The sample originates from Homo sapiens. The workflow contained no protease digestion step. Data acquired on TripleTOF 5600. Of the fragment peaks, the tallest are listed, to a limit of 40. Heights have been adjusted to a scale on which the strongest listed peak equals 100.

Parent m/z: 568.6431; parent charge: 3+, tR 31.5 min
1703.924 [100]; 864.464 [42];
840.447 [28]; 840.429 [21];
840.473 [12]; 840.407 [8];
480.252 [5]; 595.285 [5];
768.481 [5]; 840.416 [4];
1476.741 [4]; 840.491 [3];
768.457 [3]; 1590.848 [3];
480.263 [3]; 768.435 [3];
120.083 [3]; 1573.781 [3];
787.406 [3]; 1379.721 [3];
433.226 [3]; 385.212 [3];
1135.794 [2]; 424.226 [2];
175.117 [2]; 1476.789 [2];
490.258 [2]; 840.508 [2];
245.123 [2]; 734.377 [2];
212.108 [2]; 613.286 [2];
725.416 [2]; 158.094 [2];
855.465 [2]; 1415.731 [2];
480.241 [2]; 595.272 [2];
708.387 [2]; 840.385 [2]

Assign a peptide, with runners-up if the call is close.
1. LPNMLRDLRDAFSR (almost certain)

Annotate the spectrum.
120.08	imm. F
158.09	y1-NH3+
175.12	y1+
245.12	y2-NH3+
424.23	y7-NH3++
480.25	y4+
490.26	y8++
595.29	y5+
708.39	b6-NH3+
725.42	b6+
734.38	y6-NH3+
787.41	y13-NH3++
840.45	b7+
864.46	y7+
1379.72	y11+
1476.74	y12-NH3+
1573.78	y13-NH3+
1590.85	y13+
1703.92	prec+